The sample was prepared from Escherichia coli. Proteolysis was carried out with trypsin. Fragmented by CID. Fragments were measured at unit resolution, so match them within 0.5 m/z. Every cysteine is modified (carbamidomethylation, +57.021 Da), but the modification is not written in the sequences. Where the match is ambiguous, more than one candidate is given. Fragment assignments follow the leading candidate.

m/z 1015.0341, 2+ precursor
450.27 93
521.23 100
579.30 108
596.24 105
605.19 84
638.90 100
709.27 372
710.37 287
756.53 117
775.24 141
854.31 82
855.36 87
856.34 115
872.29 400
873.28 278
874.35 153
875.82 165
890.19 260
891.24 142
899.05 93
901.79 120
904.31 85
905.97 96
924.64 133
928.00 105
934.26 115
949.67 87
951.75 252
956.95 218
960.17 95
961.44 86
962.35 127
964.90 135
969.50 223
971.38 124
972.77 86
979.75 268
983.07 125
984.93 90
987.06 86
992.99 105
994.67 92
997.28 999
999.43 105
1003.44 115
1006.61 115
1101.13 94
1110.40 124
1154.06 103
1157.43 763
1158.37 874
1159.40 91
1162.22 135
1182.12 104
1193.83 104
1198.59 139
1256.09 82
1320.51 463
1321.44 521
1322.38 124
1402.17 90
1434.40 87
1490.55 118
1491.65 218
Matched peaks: 521.23 = b5-H2O, 579.30 = y11++ or b6-NH3, 596.24 = b6, 709.27 = b7, 775.24 = y7, 854.31 = b8-H2O, 855.36 = b8-NH3, 872.29 = b8, 890.19 = y8, 891.24 = y8 M+1, 969.50 = b9, 971.38 = y9-H2O, 1157.43 = y11, 1320.51 = y12, 1490.55 = y14
Candidate sequences:
  (+26)-QIASLGIYPAVDPLDSTSR (40%)
  anything else (60%)
Measured neutral mass: 2028.054 Da